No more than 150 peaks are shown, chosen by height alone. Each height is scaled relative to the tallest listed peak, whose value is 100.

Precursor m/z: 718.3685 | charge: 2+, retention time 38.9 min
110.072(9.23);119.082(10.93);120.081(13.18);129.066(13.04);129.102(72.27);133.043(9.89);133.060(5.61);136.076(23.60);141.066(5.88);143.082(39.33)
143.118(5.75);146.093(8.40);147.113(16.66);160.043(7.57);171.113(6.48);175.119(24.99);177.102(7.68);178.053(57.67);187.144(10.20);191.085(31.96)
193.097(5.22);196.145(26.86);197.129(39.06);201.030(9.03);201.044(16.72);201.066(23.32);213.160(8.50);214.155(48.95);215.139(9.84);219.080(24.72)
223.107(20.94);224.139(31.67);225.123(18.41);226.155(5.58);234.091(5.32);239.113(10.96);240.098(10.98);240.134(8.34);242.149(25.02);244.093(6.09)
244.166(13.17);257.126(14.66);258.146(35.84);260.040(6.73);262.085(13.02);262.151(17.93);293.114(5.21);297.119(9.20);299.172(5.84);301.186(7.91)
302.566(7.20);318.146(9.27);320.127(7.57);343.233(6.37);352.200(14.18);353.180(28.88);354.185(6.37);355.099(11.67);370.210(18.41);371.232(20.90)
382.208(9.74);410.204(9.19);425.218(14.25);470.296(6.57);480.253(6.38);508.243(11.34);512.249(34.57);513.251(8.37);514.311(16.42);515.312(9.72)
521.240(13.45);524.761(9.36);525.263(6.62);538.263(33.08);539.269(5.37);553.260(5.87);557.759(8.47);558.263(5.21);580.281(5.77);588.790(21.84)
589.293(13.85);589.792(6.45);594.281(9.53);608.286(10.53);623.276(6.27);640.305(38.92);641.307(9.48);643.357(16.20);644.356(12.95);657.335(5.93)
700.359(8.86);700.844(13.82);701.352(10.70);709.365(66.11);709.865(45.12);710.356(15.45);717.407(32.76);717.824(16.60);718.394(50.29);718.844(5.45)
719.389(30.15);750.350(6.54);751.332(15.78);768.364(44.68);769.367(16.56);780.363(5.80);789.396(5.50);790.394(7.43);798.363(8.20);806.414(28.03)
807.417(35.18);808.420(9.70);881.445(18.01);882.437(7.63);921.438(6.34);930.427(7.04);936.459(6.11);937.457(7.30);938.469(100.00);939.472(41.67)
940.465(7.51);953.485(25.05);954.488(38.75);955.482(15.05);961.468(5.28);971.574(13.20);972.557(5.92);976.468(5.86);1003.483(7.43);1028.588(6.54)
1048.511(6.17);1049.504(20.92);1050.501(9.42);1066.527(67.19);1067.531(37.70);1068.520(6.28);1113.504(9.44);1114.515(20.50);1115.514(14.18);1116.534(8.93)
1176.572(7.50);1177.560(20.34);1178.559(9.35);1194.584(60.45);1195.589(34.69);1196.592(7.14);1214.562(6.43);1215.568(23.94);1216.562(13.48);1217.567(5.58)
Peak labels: 175.119 is y1, 262.151 is y2, 425.218 is y3, 512.249 is y4, 640.305 is y5, 768.364 is y6, 881.445 is y7, 938.469 is y8, 1066.527 is y9, 1194.584 is y10, 242.149 is b2, 370.210 is b3, 623.276 is y5-17, 750.350 is y6-18, 751.332 is y6-17, 921.438 is y8-17, 1048.511 is y9-18, 1049.504 is y9-17, 524.761 is y9-18^2, 1176.572 is y10-18, 1177.560 is y10-17, 588.790 is y10-18^2, 224.139 is b2-18, 225.123 is b2-17, 352.200 is b3-18, 353.180 is b3-17, 480.253 is b4-18, 538.263 is b5-17, 214.155 is a2, 709.365 is parent-18^2, 143.118 is int(GL-28), 171.113 is int(GL), 257.126 is int(QQ), 299.172 is int(QGL), 136.076 is immonium Y, 354.185 is b3-17 isotope, 513.251 is y4 isotope, 525.263 is y9-18^2 isotope, 539.269 is b5-17 isotope, 589.293 is y10-18^2 isotope, 589.792 is y10-18^2 2nd isotope, 641.307 is y5 isotope, 709.865 is parent-18^2 isotope, 769.367 is y6 isotope, 939.472 is y8 isotope, 1050.501 is y9-17 isotope, 1067.531 is y9 isotope, 1178.559 is y10-17 isotope, 1195.589 is y10 isotope, 1196.592 is y10 2nd isotope
Proposed sequence: QLQQGLQQSYSR (confidence 99%)
Modified residues: none | Elemental formula: C60H98N20O21 | Theoretical neutral mass: 1434.7215 Da | Precursor neutral mass: 1434.722 Da

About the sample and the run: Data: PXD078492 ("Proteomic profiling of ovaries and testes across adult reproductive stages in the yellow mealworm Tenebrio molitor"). Source organism: Tenebrio molitor. Sample conditions: material: ovary; time: 1 days post-eclosion. Protease for the digest: trypsin. Measured on Q Exactive HF (HCD).